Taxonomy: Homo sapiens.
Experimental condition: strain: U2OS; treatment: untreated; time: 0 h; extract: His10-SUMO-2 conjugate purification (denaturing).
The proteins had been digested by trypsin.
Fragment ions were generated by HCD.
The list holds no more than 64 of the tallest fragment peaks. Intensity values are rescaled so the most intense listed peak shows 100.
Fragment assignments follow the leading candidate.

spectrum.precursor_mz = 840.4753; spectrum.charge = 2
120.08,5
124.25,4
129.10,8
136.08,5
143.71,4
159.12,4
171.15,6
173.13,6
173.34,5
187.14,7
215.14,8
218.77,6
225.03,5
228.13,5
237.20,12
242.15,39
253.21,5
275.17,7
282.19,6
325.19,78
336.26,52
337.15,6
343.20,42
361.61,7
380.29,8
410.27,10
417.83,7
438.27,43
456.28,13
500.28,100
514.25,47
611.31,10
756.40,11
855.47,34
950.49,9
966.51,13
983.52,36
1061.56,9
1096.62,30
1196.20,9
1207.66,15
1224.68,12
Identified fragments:
ion	m/z
y2 +QK	275.17
y4 +PQ	500.28
y6 +QQ	756.40
y7 +V	855.47
y8 +Q	983.52
y9 +L	1096.62
y10 +Q	1224.68
b2 +(carb)-VV	242.15
b3 +T	343.20
b4 +I	456.28
y1-H2O	129.10
y5-NH3	611.31
y8-NH3	966.51
y10-NH3	1207.66
b3-H2O	325.19
b4-H2O	438.27
internal TI-CO	187.14
internal TI	215.14
internal QV	228.13
Possible peptides:
1. (carb)-VVTIQLQVQQPQQK | high
Modified residues: carbamylation on the N-terminus | Mass error: -0.3 ppm | Share of listed intensity explained: 68% | Protein: Chromodomain-helicase-DNA-binding protein 8 (CHD8, Q9HCK8) | Organism: Homo sapiens